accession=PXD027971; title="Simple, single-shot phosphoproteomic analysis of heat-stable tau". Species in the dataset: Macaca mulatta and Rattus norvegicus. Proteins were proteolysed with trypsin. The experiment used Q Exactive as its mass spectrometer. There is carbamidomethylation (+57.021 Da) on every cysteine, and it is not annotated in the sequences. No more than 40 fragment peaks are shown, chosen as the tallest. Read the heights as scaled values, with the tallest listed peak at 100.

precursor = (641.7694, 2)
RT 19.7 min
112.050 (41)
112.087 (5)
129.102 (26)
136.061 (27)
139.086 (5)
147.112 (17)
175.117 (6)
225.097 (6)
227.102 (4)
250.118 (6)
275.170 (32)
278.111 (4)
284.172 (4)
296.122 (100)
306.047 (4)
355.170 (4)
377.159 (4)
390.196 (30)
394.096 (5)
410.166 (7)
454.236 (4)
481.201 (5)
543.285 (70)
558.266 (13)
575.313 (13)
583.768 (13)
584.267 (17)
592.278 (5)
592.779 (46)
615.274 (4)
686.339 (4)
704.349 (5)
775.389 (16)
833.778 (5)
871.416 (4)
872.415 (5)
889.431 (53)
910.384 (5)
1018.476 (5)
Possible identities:
1. S[+79.9663]PENAEGKDGAK | 99%
Modified residues: phosphorylation on S1
Precursor error: +0.3 ppm
Intensity explained: 62%
Bond coverage: 9 of 11
Taxon: Rattus norvegicus
Order not shown by the fragments: G7-K8, G10-A11
Peak identities: 147.112 (y1); 275.170 (y3); 390.196 (y4); 575.313 (y6); 704.349 (y7); 775.389 (y8); 889.431 (y9); 1018.476 (y10); 558.266 (y11^2); 394.096 (b3); 129.102 (y1-H2O); 686.339 (y7-H2O); 871.416 (y9-H2O); 296.122 (b3-H3PO4); 410.166 (b4-H3PO4); 481.201 (b5-H3PO4); 910.384 (b9-H3PO4); 592.779 (p-H3PO4^2); 227.102 (internal PE)